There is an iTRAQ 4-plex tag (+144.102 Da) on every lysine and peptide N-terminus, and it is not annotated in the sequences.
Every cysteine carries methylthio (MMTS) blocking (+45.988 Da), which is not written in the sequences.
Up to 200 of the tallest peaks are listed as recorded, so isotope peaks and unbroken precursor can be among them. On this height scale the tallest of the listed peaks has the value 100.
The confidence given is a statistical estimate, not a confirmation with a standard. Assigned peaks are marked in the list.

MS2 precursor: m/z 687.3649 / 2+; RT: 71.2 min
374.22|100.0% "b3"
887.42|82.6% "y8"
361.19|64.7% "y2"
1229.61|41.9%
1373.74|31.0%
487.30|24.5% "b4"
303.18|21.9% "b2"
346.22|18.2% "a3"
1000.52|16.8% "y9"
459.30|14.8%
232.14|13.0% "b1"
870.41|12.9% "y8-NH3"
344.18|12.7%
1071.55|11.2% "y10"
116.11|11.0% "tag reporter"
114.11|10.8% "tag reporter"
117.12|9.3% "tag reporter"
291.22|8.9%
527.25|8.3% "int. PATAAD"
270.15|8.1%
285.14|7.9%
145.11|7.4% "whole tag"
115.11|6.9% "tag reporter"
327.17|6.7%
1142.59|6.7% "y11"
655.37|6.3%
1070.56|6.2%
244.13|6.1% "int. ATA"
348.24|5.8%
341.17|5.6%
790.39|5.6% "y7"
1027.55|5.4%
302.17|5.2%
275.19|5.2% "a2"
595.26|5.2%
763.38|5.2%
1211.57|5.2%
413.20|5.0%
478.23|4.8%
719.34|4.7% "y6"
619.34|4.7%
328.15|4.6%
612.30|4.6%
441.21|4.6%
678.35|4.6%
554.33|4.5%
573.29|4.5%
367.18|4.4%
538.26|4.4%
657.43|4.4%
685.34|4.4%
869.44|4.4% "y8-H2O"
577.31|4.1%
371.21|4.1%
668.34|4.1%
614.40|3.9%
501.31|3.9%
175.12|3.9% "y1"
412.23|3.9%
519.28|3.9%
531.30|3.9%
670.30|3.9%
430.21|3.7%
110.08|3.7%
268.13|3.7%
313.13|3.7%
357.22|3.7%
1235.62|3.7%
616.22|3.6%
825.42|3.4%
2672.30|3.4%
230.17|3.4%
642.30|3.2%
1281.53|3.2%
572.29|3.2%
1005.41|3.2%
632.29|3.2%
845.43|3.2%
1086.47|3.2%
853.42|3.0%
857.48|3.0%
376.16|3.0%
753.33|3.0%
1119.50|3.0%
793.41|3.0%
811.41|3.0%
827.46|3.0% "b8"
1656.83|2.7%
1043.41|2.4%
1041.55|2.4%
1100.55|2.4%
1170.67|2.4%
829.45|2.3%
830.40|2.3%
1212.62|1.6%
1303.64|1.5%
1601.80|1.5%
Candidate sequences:
* SAAIPATAADWR (high)
Modified residues: only the fixed ones
Chemical formula: C58[13C]3H96N17[15N]O18
Theoretical neutral mass: 1372.7221 Da
Error: -5.0 ppm
Matched intensity: 55%
Backbone bonds with an ion: 9 of 11
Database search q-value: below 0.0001
From protein: Cell division protein FtsZ (ftsZ, A0A2W1KUG3)
Residues whose order the peaks leave open: T7-A8, A9-D10

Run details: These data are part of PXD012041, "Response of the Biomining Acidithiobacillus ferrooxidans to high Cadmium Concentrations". The sample material stems from Acidithiobacillus ferrooxidans ATCC 53993. The sample: strain: ATCC 53993; material: cells; itraq mix: control (114), adapted to 100 mM CdSO4 (115), 60 min shock in 75 mM CdSO4 (116). The proteins underwent trypsin digestion. Tandem mass spectra were obtained on TripleTOF 5600.